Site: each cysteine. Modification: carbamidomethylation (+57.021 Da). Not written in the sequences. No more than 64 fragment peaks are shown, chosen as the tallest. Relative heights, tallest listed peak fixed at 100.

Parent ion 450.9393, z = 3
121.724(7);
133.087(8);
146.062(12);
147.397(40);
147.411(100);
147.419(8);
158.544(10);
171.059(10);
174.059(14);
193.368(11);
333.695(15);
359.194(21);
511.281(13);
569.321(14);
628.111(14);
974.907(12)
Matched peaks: 359.194 is y3; 569.321 is y5; 333.695 is y6(2+)
Best candidate: FTLIPIPPLPDK, probability 90%
PTMs: none
Molecular formula: C67H107N13O16
Calculated mass: 1349.7959 Da
Precursor error: +0.1 ppm
Cleavages seen: 3 of 11
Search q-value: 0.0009
Order taken from the database: F1-I6, P8-L9, P10-K12

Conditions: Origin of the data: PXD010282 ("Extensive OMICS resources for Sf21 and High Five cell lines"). The study covers Spodoptera frugiperda and Trichoplusia ni. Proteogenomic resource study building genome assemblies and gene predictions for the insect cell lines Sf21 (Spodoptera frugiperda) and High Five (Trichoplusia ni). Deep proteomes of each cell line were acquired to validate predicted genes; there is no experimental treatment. Recorded for this sample: strain: High Five; material: cells; extract: tryptic peptides, high pH reversed-phase prefractionated; method: MaxQuant Andromeda peak list, HCD FTMS. The protease used was trypsin. Fragment m/z values are singly charged equivalents where a charge could be assigned, and as recorded otherwise.